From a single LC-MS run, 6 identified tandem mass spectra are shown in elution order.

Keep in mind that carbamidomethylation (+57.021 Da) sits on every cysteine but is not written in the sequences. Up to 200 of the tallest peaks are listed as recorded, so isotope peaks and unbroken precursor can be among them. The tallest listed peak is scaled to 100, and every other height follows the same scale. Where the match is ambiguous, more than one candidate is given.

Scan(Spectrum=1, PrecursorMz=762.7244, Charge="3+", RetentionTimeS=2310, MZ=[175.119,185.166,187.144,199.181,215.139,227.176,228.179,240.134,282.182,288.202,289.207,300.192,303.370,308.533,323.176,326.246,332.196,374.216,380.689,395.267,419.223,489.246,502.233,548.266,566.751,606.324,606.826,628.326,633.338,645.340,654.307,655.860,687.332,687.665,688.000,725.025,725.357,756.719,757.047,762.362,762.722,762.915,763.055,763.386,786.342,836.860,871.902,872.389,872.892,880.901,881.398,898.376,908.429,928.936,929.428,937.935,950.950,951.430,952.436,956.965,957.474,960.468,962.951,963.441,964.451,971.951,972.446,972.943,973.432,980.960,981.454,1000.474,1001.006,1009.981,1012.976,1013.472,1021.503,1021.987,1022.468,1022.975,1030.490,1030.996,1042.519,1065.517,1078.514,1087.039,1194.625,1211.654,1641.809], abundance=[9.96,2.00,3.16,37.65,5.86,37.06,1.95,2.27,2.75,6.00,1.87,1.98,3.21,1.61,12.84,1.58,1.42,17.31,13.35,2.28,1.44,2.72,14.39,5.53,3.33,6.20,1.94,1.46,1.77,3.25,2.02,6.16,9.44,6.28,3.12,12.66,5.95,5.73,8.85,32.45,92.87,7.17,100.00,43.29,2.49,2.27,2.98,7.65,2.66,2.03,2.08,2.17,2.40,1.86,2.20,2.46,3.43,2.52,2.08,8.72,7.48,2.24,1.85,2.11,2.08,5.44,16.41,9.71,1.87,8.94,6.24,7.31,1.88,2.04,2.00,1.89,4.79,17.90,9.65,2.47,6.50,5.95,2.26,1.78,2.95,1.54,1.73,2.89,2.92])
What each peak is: 763.06: prec+++ isotope | 762.72: prec+++ | 763.39: prec+++ 2nd isotope | 199.18: a2+ | 227.18: b2+ | 1021.99: y19-NH3++ | 374.22: y3+ | 972.45: y18-NH3++ | 502.23: y9++ | 380.69: y6++ | 323.18: y5++ | 725.03: y20+++ | 175.12: y1+ | 972.94: y18-NH3++ isotope | 687.33: y19+++ | 980.96: y18++ | 757.05: prec-NH3+++ | 956.97: b18++ | 872.39: y7-NH3+ | 957.47: b18++ isotope | 1030.49: y19++ | 687.67: y19+++ isotope | 981.45: y18++ isotope | 725.36: y20+++ isotope | 1031.00: y19++ isotope | 756.72: prec-H2O+++ | 971.95: y18-H2O++ | 1021.50: y19-H2O++ | 566.75: y10++ | 645.34: y5+ | 688.00: y19+++ 2nd isotope | 871.90: y16-H2O++ | 1078.51: y20-NH3++ | 1641.81: b16+ | 282.18: internal LVS-H2O | 489.25: y4+ | 786.34: y14-NH3++ | 395.27: b4-H2O+ | 836.86: y15-NH3++ | 881.40: y16++ isotope | 880.90: y16++ | 654.31: y18+++ | 300.19: internal LVS | 228.18: b2+ isotope | 928.94: y17-NH3++ | 633.34: b12-H2O++ | 326.25: b3+ | 1087.04: y20++ | 628.33: y5-NH3+
Potential peptides: {"ILVSLATGNREEGGEDRDQAR": "confident"}

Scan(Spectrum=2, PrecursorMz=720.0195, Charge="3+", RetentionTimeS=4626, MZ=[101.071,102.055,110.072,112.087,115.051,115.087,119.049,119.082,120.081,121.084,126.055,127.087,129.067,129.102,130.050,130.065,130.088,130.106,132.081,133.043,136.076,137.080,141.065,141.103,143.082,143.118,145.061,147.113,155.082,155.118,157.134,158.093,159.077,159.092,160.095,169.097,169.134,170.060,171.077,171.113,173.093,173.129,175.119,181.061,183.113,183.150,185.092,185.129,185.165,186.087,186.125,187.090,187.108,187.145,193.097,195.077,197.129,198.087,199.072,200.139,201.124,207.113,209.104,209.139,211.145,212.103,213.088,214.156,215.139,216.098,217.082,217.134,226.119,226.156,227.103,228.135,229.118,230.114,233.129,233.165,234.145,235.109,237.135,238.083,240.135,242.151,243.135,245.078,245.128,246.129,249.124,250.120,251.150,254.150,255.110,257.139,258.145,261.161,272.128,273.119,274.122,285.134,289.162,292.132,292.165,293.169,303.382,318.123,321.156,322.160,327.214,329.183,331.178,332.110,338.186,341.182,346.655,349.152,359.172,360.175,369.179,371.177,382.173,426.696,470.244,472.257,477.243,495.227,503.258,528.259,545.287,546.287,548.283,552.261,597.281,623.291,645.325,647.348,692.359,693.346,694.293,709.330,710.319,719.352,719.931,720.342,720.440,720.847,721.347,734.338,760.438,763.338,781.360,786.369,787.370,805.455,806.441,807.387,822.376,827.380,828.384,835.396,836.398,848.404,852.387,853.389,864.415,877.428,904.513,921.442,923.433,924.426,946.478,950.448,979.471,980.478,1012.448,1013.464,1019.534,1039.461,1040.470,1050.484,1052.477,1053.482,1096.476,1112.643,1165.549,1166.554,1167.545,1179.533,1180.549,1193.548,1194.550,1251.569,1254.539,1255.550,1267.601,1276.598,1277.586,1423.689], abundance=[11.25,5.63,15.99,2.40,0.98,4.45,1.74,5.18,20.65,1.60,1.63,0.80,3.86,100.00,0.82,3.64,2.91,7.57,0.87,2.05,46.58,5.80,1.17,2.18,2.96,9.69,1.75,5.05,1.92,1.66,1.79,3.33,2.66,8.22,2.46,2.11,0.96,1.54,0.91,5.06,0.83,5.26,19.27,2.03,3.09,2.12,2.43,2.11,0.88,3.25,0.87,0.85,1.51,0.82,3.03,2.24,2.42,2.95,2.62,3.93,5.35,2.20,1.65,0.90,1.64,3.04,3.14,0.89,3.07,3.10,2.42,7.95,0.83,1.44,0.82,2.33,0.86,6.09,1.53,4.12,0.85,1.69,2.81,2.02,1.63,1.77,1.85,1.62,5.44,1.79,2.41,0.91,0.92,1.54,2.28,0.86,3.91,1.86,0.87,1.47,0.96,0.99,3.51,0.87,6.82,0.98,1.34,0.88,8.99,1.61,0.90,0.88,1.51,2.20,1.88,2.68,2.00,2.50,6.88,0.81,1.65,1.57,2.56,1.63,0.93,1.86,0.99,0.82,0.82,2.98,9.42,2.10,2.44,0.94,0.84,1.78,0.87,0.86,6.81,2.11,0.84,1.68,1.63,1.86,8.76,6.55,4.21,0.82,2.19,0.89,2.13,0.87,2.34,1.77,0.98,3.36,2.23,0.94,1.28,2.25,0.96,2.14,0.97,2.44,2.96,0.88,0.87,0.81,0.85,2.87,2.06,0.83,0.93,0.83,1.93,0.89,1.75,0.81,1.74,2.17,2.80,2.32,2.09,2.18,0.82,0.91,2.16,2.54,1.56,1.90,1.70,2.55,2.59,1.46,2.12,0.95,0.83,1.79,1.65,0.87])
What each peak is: 120.08: imm. F | 175.12: y1+ | 110.07: imm. H | 101.07: imm. Q | 545.29: y4+ | 692.36: y5+ | 102.06: imm. E | 805.46: y6+ | 158.09: y1-NH3+ | 528.26: y4-NH3+ | 852.39: b8+ | 237.14: b2+ | 382.17: b7-H2O++ | 112.09: imm. R-NH3 | 781.36: b7+ | 1254.54: b12+ | 546.29: y4+ isotope | 923.43: b9+ | 133.04: imm. C(cam) | 346.66: b6-H2O++ | 338.19: a3+ | 623.29: b5+ | 1019.53: y8+ | 426.70: b8++ | 710.32: b6+ | 121.08: imm. F isotope | 1255.55: b12+ isotope | 807.39: b15++ | 209.14: a2+ | 853.39: b8+ isotope | 318.12: y2-NH3+ | 645.33: y11-NH3++ | 763.34: b7-H2O+ | 904.51: y7+ | 495.23: b4+
Potential peptides: {"HVEEQSAAASEDVLFPLCR": "confident"}

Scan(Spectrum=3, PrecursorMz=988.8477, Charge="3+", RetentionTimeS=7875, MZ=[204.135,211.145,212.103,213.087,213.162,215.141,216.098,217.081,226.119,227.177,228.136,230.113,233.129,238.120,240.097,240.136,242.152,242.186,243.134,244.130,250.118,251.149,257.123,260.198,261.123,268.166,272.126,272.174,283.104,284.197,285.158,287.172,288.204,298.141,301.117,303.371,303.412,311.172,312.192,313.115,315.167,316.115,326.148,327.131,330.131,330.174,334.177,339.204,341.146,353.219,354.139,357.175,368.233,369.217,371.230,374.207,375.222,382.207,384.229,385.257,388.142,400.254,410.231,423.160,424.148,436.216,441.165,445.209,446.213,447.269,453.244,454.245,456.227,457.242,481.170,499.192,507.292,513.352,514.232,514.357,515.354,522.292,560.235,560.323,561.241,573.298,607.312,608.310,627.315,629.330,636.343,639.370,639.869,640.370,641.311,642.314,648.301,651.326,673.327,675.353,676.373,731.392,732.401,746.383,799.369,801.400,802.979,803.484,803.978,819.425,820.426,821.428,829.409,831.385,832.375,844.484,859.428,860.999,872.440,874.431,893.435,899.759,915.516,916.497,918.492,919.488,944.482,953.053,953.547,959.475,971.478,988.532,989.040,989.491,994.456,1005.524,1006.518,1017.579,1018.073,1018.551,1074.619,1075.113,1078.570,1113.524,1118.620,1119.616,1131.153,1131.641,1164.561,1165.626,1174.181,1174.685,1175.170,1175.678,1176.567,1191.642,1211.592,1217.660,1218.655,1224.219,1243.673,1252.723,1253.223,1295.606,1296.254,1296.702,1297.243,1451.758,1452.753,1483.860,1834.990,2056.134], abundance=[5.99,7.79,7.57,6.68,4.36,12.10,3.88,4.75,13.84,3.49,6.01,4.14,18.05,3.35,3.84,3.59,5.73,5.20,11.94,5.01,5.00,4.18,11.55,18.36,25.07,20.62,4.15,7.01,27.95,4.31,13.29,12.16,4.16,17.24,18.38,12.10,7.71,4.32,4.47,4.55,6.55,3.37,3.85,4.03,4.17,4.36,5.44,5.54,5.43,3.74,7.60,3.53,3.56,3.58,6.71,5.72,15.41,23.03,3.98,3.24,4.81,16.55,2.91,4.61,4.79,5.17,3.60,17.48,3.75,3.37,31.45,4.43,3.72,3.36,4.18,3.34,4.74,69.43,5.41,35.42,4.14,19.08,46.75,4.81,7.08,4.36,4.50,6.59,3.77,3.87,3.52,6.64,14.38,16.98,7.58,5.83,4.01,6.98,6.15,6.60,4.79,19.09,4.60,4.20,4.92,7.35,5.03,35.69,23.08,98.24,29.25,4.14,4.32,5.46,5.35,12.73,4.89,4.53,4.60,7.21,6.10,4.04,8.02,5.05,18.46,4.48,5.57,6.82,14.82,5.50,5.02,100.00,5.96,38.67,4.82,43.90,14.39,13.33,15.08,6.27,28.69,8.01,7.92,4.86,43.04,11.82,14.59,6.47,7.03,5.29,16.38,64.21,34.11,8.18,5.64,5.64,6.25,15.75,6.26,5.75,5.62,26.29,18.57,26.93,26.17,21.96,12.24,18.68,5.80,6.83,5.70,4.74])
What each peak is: 819.43: y7+ | 560.24: internal PAEFD | 1005.52: y9+ | 1118.62: y10+ | 453.24: internal PVANA | 820.43: y7+ isotope | 1295.61: b11+ | 382.21: internal PVAN | 268.17: internal PVA | 522.29: y4+ | 918.49: y8+ | 260.20: y2+ | 445.21: internal PAEF | 298.14: internal PAE | 1217.66: y11+ | 375.22: y3+ | 1006.52: y9+ isotope | 285.16: internal VAN | 1119.62: y10+ isotope | 257.12: internal ANA | 801.40: y7-H2O+ | 874.43: b16++ | 561.24: internal PAEFD isotope | 1164.56: b10+ | 651.33: y5+ | 371.23: b3+ | 1218.66: y11+ isotope | 831.39: b7+ | 334.18: internal YLG | 242.19: b2+ | 971.48: b18-H2O++ | 994.46: b8+ | 919.49: y8+ isotope | 454.25: internal PVANA isotope | 573.30: b5+ | 284.20: internal AVI | 330.13: internal AEE | 821.43: y7+ 2nd isotope | 648.30: b11++ | 446.21: internal PAEF isotope | 353.22: b3-H2O+ | 636.34: y12-NH3++
Potential peptides: {"LKEMAEEYLGMPVANAVISVPAEFDLK": "confident"}

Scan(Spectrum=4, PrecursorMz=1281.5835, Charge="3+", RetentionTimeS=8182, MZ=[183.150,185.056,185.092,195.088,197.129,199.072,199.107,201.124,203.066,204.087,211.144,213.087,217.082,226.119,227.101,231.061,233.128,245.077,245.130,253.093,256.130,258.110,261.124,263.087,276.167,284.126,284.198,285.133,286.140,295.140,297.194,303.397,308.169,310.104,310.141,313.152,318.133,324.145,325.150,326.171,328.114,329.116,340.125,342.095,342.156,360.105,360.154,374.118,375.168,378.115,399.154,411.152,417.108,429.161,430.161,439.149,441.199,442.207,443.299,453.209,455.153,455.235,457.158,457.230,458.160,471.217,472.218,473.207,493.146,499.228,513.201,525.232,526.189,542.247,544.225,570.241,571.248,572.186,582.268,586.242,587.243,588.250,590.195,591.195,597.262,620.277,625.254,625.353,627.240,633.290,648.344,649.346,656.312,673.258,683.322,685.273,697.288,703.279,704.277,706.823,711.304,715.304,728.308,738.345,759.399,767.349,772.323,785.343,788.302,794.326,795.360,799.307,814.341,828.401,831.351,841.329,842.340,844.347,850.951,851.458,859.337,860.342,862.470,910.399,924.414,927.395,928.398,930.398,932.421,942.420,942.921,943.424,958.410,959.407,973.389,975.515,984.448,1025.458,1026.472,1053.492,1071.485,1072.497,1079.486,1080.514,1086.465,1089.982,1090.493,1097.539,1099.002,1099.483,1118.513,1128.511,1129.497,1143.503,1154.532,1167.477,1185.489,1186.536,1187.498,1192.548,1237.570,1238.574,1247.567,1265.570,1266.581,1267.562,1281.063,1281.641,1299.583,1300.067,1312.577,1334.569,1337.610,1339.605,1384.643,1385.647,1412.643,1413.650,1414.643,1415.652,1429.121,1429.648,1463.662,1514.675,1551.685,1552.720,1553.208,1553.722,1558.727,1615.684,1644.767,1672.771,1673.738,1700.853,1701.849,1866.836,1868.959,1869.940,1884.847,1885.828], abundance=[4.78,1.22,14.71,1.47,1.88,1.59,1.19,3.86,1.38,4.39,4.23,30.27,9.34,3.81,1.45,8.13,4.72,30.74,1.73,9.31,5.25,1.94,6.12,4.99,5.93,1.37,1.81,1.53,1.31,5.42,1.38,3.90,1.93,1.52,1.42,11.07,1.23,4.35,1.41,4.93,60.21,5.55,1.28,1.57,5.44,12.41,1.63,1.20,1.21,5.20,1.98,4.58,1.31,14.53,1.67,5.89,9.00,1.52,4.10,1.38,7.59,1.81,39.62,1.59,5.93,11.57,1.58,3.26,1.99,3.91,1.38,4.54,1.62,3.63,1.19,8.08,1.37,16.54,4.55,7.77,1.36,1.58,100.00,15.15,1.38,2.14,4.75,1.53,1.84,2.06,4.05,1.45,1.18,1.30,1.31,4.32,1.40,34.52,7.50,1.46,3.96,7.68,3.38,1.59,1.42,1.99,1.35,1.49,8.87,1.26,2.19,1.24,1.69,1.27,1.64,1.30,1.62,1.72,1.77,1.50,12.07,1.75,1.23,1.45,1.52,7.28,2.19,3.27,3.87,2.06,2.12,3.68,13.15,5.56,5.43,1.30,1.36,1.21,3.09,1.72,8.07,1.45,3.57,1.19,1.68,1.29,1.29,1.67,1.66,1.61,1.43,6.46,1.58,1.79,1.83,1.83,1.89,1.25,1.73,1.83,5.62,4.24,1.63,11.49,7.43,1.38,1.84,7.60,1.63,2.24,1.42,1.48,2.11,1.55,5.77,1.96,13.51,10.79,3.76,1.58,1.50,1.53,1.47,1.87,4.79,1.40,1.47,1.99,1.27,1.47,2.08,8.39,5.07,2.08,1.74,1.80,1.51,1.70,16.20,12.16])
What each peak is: 590.20: y5+ | 328.11: internal PDD | 457.16: internal PDDE | 703.28: y6+ | 245.08: y2-H2O+ | 213.09: internal PD | 572.19: y5-H2O+ | 1884.85: b16+ | 591.20: y5+ isotope | 185.09: internal PS | 1412.64: b12+ | 958.41: b8+ | 360.11: y3-H2O+ | 859.34: b7+ | 471.22: b3+ | 1265.57: b11+ | 313.15: internal PSQ | 1413.65: b12+ isotope | 217.08: internal TD | 253.09: internal HD | 441.20: internal LPDD | 788.30: b6+ | 1672.77: b14+ | 231.06: internal DD | 1071.49: b9+ | 586.24: b4+ | 715.30: internal PSQWTD | 455.15: internal HDSD | 704.28: y6+ isotope | 1266.58: b11+ isotope | 1128.51: b10+ | 261.12: internal PY | 458.16: internal PDDE isotope | 1384.64: a12+ | 1237.57: a11+ | 959.41: b8+ isotope | 329.12: internal PDD isotope | 342.16: internal GHF | 295.14: internal PSQ-H2O | 378.12: y3+ | 263.09: y2+ | 326.17: internal LPD | 183.15: internal LP-CO | 233.13: internal PY-CO | 525.23: internal PDPSQ | 324.15: internal WH | 685.27: y6-H2O+ | 1238.57: a11+ isotope | 211.14: internal LP | 499.23: internal PSQW | 1414.64: b12+ 2nd isotope | 473.21: internal PYPD | 1300.07: b22++ | 1644.77: a14+ | 633.29: b11++ | 493.15: y4+ | 1385.65: a12+ isotope | 308.17: internal LGH | 284.20: internal AVL | 1866.84: b16-H2O+ | 860.34: b7+ isotope | 245.13: internal FP | 1053.49: b9-H2O+ | 1099.00: b19++ | 1247.57: b11-H2O+ | 199.07: internal TD-H2O | 472.22: b3+ isotope | 1415.65: b12+ 3rd isotope | 285.13: internal HF | 442.21: internal LPDD isotope | 1429.12: b24++ | 195.09: internal GH | 706.82: b12++ | 1072.50: b9+ isotope | 310.14: internal PDP | 325.15: internal WH isotope | 453.21: b3-H2O+ | 203.07: internal DS | 587.24: b4+ isotope | 286.14: internal DAV | 841.33: b7-H2O+ | 1090.49: b19-H2O++ isotope | 1089.98: b19-H2O++ | 340.13: internal HDS | 185.06: internal DS-H2O | 374.12: internal DEE
Potential peptides: {"FWHDSDAVLGHFPYPDPSQWTDEELGILPDDED": "confident"}

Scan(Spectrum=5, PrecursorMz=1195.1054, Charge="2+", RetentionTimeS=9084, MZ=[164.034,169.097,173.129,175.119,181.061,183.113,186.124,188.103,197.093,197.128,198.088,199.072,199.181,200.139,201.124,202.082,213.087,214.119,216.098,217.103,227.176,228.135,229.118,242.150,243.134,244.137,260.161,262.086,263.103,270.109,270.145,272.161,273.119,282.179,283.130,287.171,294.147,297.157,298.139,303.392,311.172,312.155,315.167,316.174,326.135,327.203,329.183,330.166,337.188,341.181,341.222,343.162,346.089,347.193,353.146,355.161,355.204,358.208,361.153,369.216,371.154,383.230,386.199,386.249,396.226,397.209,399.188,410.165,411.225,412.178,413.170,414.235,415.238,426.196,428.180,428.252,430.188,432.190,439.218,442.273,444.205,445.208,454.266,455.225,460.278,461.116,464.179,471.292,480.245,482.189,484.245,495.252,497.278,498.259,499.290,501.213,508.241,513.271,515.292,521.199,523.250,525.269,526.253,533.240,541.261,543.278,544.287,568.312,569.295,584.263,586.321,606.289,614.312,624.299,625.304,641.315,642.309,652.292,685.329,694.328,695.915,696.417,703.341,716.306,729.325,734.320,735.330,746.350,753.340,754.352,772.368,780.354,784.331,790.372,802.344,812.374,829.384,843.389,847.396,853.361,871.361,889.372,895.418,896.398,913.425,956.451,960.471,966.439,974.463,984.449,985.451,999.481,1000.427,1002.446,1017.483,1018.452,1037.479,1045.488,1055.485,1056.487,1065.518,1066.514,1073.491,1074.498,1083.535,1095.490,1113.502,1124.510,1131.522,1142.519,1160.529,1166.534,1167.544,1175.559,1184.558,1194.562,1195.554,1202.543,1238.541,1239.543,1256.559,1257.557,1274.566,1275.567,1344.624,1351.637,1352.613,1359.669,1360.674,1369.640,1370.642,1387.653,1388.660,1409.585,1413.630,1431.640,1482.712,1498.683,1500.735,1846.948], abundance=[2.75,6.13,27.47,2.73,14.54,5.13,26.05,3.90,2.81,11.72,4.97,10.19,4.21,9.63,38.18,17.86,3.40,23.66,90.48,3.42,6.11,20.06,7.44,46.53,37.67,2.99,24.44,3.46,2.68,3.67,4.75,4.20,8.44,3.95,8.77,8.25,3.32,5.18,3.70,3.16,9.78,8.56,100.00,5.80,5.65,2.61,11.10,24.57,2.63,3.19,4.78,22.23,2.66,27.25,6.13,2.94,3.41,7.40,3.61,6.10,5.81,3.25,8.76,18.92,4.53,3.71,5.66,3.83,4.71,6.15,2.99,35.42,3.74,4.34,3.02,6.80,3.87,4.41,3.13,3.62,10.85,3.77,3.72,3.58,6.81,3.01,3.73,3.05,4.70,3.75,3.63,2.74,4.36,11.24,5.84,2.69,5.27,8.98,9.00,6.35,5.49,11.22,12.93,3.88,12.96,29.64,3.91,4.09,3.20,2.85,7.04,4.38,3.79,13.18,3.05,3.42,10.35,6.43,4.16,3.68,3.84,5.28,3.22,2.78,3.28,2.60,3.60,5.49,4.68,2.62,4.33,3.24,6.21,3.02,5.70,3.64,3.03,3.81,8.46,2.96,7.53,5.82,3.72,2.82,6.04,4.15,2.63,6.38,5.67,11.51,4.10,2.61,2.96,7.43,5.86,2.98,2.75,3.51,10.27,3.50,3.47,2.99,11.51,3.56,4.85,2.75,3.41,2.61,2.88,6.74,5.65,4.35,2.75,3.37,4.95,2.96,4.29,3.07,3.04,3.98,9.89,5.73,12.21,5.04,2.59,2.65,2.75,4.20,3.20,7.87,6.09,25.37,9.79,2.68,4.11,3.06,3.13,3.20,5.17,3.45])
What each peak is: 315.17: b3+ | 216.10: internal GTG | 242.15: y2-H2O+ | 201.12: b2+ | 243.13: y2-NH3+ | 414.24: b4+ | 543.28: b5+ | 173.13: a2+ | 347.19: y3+ | 330.17: y3-NH3+ | 260.16: y2+ | 343.16: internal NVE | 541.26: internal PDGTGL | 526.25: b5-NH3+ | 525.27: b5-H2O+ | 329.18: y3-H2O+ | 273.12: internal ASN | 287.17: a3+ | 460.28: y4+ | 428.25: internal SNII | 913.43: b9+ | 371.15: internal PDGT | 297.16: b3-H2O+ | 183.11: b2-H2O+ | 198.09: internal GTG-H2O | 1083.54: b11+ | 396.23: b4-H2O+ | 432.19: internal GLTC | 272.16: internal TGL | 1413.63: b14-H2O+ | 544.29: b5+ isotope | 415.24: b4+ isotope | 895.42: b9-H2O+ | 397.21: b4-NH3+ | 298.14: b3-NH3+ | 270.11: internal PDG | 812.37: b8+ | 361.15: internal CSL | 1065.52: b11-H2O+ | 217.10: internal GTG isotope | 1431.64: b14+ | 428.18: internal PDGTG | 1066.51: b11-H2O+ isotope | 244.14: y2-NH3+ isotope | 896.40: b9-NH3+ | 327.20: internal LNV | 1344.62: b13+
Potential peptides: {"SLNVEPDGTGLTCSLASNIISQL": "probable"}

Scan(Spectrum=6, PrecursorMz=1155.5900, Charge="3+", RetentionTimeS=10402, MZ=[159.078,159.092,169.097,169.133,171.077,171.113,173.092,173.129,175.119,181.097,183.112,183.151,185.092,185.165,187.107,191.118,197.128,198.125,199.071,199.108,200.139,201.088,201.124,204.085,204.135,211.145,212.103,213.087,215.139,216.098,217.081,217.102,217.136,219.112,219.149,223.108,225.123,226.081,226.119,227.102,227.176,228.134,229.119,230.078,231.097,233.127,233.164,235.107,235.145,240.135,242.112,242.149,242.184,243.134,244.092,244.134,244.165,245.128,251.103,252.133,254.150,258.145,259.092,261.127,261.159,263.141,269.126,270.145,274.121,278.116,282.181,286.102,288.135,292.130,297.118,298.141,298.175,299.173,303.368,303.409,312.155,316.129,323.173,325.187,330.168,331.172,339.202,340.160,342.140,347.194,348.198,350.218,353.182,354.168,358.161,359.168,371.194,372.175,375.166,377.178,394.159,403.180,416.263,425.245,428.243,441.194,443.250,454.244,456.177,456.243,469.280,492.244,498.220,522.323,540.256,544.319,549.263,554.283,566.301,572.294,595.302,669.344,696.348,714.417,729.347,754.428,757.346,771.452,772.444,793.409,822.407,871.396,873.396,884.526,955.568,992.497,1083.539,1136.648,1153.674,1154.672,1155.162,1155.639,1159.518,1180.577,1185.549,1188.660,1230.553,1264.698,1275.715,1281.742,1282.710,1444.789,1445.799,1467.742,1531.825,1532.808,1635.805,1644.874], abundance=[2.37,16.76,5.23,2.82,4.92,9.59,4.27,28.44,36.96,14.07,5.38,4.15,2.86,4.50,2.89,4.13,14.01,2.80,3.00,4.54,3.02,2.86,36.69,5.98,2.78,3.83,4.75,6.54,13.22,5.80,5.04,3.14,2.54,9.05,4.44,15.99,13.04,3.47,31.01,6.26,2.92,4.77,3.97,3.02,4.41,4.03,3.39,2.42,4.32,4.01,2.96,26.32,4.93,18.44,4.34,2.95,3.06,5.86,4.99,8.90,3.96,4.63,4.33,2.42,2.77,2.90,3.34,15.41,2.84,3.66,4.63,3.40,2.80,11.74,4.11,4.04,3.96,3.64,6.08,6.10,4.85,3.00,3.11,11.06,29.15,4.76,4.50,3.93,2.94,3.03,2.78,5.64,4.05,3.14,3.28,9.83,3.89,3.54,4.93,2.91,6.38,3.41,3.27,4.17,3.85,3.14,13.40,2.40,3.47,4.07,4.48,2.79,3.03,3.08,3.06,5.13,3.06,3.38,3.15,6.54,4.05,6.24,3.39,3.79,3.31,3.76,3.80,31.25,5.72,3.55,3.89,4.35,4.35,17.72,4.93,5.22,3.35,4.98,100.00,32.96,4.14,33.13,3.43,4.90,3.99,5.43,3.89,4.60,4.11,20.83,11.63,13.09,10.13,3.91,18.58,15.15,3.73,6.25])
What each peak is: 1153.67: y11+ | 175.12: y1+ | 201.12: b2+ | 1154.67: y11+ isotope | 771.45: y7+ | 226.12: internal QP | 330.17: b3+ | 173.13: a2+ | 242.15: internal LQ | 1281.74: y12+ | 1531.83: y14+ | 243.13: internal IE | 884.53: y8+ | 159.09: imm. W | 223.11: internal SY-CO | 270.15: internal PTA | 181.10: internal PT-H2O | 443.25: b4+ | 215.14: internal IE-CO | 1444.79: y13+ | 225.12: internal IE-H2O | 292.13: internal YQ | 1445.80: y13+ isotope | 171.11: internal AV | 252.13: internal PTA-H2O | 572.29: b5+ | 213.09: internal TE-H2O | 394.16: internal TEY | 183.11: b2-H2O+ | 544.32: y4+ | 251.10: internal SY | 1136.65: y11-NH3+ | 955.57: y9+ | 312.16: b3-H2O+ | 228.13: internal LGG | 331.17: b3+ isotope | 1264.70: y12-NH3+ | 199.11: internal PT | 231.10: internal TE | 873.40: b7+ | 235.15: internal YV-CO | 173.09: internal TA | 425.25: b4-H2O+ | 714.42: y6+ | 754.43: y7-NH3+ | 299.17: internal GLQ | 372.18: internal ELE | 554.28: b5-H2O+ | 416.26: y3+ | 354.17: internal ELE-H2O | 316.13: internal EW | 263.14: internal YV | 198.13: internal QP-CO | 288.14: internal EW-CO | 492.24: internal ISYQ
Potential peptides: {"SIELEWDGPMAVTEYVISYQPTALGGLQLQR": "confident"}

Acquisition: Origin (species): Felis catus. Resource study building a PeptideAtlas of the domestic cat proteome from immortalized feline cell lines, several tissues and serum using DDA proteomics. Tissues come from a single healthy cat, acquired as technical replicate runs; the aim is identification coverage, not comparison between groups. The sample: material: brain tissue; health: healthy. The enzyme used for digestion was trypsin. Acquired on Q Exactive HF with HCD.